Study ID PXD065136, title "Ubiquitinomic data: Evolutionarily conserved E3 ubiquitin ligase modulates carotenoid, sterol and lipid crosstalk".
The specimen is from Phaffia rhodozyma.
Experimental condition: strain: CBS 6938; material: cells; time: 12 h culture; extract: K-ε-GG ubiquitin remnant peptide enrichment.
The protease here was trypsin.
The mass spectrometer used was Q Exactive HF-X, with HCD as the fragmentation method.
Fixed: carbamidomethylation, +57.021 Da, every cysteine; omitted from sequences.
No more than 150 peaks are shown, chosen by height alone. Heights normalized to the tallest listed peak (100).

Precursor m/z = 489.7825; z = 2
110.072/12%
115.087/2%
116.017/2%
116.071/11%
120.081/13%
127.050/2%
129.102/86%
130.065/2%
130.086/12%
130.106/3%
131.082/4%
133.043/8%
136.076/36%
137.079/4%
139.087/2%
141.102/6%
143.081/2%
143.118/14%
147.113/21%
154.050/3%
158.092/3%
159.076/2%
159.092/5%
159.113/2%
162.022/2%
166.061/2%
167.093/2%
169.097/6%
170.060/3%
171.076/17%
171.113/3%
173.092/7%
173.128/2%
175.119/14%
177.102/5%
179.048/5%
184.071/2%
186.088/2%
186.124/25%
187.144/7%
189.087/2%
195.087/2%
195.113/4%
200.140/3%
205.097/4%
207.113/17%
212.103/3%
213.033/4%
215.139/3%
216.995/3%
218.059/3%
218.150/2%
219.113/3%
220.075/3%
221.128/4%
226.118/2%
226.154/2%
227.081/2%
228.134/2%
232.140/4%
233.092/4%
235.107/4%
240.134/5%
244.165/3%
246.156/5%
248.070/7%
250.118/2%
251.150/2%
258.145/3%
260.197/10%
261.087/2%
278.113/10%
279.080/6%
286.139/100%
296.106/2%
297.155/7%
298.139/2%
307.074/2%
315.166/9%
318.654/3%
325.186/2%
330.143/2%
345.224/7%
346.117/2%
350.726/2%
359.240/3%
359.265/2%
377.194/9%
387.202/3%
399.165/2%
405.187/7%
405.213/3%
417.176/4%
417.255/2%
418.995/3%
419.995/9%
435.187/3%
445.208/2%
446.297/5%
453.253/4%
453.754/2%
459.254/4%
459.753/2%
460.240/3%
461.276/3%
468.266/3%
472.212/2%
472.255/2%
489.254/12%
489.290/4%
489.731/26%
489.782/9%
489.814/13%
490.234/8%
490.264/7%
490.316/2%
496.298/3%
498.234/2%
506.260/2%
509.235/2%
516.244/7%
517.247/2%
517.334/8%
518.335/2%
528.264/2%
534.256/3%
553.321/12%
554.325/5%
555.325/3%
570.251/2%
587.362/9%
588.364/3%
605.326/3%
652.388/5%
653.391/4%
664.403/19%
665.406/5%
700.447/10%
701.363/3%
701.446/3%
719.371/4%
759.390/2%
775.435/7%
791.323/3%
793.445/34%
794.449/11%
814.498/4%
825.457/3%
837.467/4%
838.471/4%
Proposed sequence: GKEFASVIK (99%)
PTMs: none; Chemical formula: C45H75N11O13; Monoisotopic mass: 977.5546 Da; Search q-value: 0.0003; Protein: phosphoserine transaminase (A0A0F7SVW7); Position in protein: 46-54; Taxon: Phaffia rhodozyma; Order taken from the database: none
Peak assignments:
120.081 imm(F)
129.102 y1-H2O
130.086 y1-NH3
130.106 y1-H2O isotope
147.113 y1
169.097 b2-NH3
186.124 b2
215.139 y4-NH3++
240.134 internal-ASV-H2O
258.145 internal-ASV
260.197 y2
297.155 b3-H2O
298.139 b3-NH3
315.166 b3
359.265 y3
387.202 internal-KEF-H2O
405.213 internal-KEF
435.187 internal-EFAS
445.208 b4-NH3
446.297 y4
461.276 y8++
489.782 precursor++
516.244 b5-NH3
517.247 b5-NH3 isotope
517.334 y5
518.335 y5 isotope
664.403 y6
665.406 y6 isotope
701.363 b7-H2O
719.371 b7
775.435 y7-H2O
793.445 y7
794.449 y7 isotope